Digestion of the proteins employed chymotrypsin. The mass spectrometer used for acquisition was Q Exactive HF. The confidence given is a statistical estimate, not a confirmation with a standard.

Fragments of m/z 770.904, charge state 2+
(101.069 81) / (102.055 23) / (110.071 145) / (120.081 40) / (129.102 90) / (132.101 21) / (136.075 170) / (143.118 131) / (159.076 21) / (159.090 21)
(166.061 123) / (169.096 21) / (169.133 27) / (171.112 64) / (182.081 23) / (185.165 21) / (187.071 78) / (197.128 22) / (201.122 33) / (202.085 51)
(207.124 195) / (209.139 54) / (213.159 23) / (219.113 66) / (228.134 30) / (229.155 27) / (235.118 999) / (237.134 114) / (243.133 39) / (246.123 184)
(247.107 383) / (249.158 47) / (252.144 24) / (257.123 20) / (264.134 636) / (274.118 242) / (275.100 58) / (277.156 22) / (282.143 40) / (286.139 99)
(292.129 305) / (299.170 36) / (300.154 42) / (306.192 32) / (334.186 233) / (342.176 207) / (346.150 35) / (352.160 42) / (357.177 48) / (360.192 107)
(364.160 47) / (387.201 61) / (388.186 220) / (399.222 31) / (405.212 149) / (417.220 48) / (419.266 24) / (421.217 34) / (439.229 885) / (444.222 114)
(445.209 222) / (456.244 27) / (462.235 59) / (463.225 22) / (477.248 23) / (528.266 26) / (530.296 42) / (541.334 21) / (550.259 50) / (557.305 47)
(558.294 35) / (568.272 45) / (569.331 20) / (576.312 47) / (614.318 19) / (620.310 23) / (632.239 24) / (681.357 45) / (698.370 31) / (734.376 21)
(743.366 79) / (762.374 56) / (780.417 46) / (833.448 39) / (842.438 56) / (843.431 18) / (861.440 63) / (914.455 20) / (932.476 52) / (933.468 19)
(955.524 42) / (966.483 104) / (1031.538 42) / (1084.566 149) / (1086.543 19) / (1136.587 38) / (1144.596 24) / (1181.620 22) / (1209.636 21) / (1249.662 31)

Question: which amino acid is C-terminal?
S, that is, serine.

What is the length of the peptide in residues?
14 residues.

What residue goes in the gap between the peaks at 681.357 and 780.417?
The spacing of 99.060 matches valine (V), whose residue mass is 99.068.

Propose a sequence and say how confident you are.
QYIGIGEVLEPHVS (confident, 99%)

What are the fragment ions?
  101.07 a1
  102.06 immonium E
  110.07 immonium H
  136.08 immonium Y
  143.12 int IG-CO
  159.08 int GE-CO
  171.11 int IG
  185.17 int VL-CO
  187.07 int GE
  207.12 int PH-CO
  209.14 int HV-CO
  213.16 int VL
  228.13 int GIG
  235.12 int PH
  237.13 int HV
  243.13 int LE
  249.16 int YI-CO
  264.13 a2
  274.12 b2-H2O
  275.10 b2-NH3
  277.16 int YI
  282.14 int IGE-H2O
  286.14 int GEV
  292.13 b2
  300.15 int IGE
  334.19 int PHV
  342.18 y3
  346.15 int EPH-H2O
  357.18 int GIGE
  364.16 int EPH
  387.20 b3-H2O
  388.19 b3-NH3
  399.22 int IGEV
  405.21 b3
  421.22 y4-H2O
  439.23 y4
  444.22 b4-H2O
  445.21 b4-NH3
  462.24 b4
  463.23 int EPHV
  477.25 int LEPH
  550.26 y5-H2O
  557.31 b5-H2O
  558.29 b5-NH3
  568.27 y5
  614.32 b6-H2O
  681.36 y6
  743.37 b7-H2O
  780.42 y7
  842.44 b8-H2O
  843.43 b8-NH3
  955.52 b9-H2O
  966.48 y9
  1084.57 b10-H2O
  1136.59 y11
  1181.62 b11-H2O
  1249.66 y12

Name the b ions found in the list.
b2, b3 and b4.

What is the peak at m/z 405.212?
Ion: b3. m/z: 405.212. Corresponds to the first 3 residues (QYI), charge 1+.

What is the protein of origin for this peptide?
Putative 2C-like protein phosphatase (PA4673.14, C6JW52), residues 189 to 202.